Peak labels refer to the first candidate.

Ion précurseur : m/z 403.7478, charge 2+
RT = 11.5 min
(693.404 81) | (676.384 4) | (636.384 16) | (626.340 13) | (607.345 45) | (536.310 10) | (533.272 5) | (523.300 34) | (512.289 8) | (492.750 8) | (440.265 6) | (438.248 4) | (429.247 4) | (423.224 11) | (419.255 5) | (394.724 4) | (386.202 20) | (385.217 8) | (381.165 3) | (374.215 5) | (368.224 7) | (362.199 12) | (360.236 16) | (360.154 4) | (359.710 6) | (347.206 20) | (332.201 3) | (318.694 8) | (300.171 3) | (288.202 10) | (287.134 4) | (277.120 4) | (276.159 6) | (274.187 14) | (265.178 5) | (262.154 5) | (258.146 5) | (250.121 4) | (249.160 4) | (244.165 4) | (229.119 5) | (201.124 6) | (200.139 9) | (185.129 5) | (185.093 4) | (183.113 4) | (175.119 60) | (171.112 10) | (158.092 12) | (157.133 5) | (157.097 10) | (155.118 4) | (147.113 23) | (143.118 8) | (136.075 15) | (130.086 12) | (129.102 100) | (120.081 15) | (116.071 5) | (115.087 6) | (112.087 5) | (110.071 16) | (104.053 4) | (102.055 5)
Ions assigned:
y1 +R: 175.119
y3 +GK: 360.236
y4 +Y: 523.300
y4^2+: 262.154
y5 +L: 636.384
y5^2+: 318.694
y6 +G: 693.404
y6^2+: 347.206
b2 +IG: 171.112
y1-NH3: 158.092
y6-NH3: 676.384
b4-H2O: 429.247
a2: 143.118
immonium R-NH3: 112.087
immonium Y: 136.075
Suggested sequence: IGLYGKR, near certain
Formula: C37H63N11O9
Calculated monoisotopic mass: 805.4810 Da
Bonds covered: 5 of 6
Stretches of unproven order: G5-K6

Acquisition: The biological material was derived from Akkermansia muciniphila ATCC BAA-835. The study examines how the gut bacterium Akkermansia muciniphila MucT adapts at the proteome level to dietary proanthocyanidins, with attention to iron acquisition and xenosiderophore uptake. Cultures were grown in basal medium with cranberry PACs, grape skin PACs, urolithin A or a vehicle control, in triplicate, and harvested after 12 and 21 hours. Experimental condition: strain: MucT (ATCC BAA-835); material: cells; medium: basal medium; treatment: vehicle control; time: 21 h. The peptides result from digestion with trypsin. Instrument: Orbitrap Exploris 480 (fragmentation by HCD).